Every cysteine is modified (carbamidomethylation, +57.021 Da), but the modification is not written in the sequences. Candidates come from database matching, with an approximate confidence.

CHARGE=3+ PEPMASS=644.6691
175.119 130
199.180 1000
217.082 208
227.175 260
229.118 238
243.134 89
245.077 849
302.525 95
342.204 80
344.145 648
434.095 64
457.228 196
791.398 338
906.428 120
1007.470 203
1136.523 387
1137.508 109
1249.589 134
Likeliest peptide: IIDEVLIETDGTENKSR
Estimated confidence: 0.99
Mods: none | Theoretical neutral mass: 1930.9848 Da | Bond coverage: 8 of 16 | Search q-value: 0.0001
Matched peaks: y1 = 175.119, y7 = 791.398, y8 = 906.428, y9 = 1007.470, y10 = 1136.523, y11 = 1249.589, b2 = 227.175, b3 = 342.204, a2 = 199.180, internal-TD = 217.082, internal-ID = 229.118, internal-IE = 243.134, internal-DE = 245.077, internal-DEV = 344.145, internal-IDEV = 457.228

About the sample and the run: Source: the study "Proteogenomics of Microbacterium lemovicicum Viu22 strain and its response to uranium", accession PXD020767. Sample origin: Microbacterium sp. LEw-1055. Sample conditions: strain: Viu22. Peptides were generated by digestion with trypsin. The measurements were made on Q Exactive HF.